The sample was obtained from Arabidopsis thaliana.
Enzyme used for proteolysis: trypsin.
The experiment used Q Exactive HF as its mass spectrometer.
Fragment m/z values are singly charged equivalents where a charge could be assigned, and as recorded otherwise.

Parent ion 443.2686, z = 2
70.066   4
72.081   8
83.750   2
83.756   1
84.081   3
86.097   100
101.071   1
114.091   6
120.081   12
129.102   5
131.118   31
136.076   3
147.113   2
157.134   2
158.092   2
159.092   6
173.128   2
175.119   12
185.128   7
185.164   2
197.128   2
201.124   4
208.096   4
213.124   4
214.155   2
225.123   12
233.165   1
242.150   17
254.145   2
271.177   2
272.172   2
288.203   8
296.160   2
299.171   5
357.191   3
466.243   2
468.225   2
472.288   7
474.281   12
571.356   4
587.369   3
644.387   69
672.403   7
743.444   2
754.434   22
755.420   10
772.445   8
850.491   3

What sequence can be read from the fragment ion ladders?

The neutral mass is 884.523 Da for the 2+ precursor at m/z 443.2686.

y-ion ladder, read starting at the C-terminus, from H2O plus a proton (19.018):
y1 175.119: +156.101 = R
y2 288.203: +113.084 = L/I
y3 474.281: +186.078 = W
y4 587.369: +113.088 = L/I
y5 644.387: +57.018 = G
y6 772.445: +128.058 = Q
What remains between the final y ion and the whole peptide (MH+)? 113.08 = L/I

Reading the b ions from the N-terminus, with a proton (1.007) as the start:
b2 242.150: +241.143 = a gap (could be L/I + Q, in either order)
b3 299.171: +57.021 = G

The peptide matched here is LQGLWLR; its mass is calculated as 884.523 Da. The ladders do not distinguish L from I.

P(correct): 99%
Matched peaks: 175.119 = y1; 288.203 = y2; 474.281 = y3; 587.369 = y4; 644.387 = y5; 772.445 = y6; 242.150 = b2; 299.171 = b3; 158.092 = y1-NH3; 755.420 = y6-NH3; 225.123 = b2-NH3; 214.155 = a2; 271.177 = a3; 357.191 = int GLW; 86.097 = imm. L/I; 101.071 = imm. Q; 159.092 = imm. W